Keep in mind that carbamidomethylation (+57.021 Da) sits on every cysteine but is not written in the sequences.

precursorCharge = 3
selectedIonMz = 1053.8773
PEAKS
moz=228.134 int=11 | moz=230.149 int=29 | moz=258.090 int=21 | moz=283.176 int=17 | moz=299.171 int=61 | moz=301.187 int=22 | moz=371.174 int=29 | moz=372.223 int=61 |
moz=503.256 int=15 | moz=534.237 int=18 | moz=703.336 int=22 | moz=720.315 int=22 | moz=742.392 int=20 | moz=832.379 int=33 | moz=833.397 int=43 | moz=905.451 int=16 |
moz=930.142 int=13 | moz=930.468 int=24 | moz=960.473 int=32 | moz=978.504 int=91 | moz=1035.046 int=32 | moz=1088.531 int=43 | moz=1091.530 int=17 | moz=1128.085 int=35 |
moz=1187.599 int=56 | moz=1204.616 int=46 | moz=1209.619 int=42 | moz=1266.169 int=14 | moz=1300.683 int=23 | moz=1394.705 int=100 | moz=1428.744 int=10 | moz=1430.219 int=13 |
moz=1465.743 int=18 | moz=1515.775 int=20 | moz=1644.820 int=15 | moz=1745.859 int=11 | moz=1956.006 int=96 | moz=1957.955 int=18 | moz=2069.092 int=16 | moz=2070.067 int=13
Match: TKAAPCIYWLPLTESQIVQKEAEQAER, 99%
Mods: only the fixed ones
Formula: C140H223N37O44S
Calculated monoisotopic mass: 3158.6070 Da
Error: +1.0 ppm
Measured neutral mass: 3158.610 Da
Order taken from the database: T1-K2, P5-C6, P11-L12, T13-S15, A22-E23, Q24-R27
Annotated peaks: 1394.705 is y23²⁺, 1956.006 is y17, 978.504 is y17²⁺, 372.223 is b4, 1187.599 is y10, 1204.616 is b10, 1088.531 is y9, 833.397 is int. PCIYWL, 1209.619 is y20²⁺, 1128.085 is y19²⁺, 832.379 is y7, 960.473 is y8, 1035.046 is y18²⁺, 230.149 is b2, 371.174 is int. PCI, 930.468 is b16²⁺, 1300.683 is y11, 301.187 is b3, 720.315 is int. PCIYW, 703.336 is y6, 258.090 is int. PC, 742.392 is b7, 534.237 is int. PCIY, 1465.743 is y25²⁺, 1091.530 is b9, 283.176 is b3-H2O, 2069.092 is y18, 905.451 is b8, 503.256 is y4, 1266.169 is y21²⁺, 1430.219 is y24²⁺, 2070.067 is y18 isotope, 1745.859 is y15, 228.134 is int. VQ, 1428.744 is y12

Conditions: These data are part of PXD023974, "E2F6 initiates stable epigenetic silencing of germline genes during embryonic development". The sample is from Mus musculus. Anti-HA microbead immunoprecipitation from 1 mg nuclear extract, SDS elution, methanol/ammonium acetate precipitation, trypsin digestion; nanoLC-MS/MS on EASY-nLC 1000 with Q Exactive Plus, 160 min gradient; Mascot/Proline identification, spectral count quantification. Experimental condition: strain: E14TG2a embryonic stem cells; material: nuclear extract; genotype: 3xHA-E2F6 expressing; treatment: anti-HA immunoprecipitation. Instrument for these spectra: Q Exactive Plus.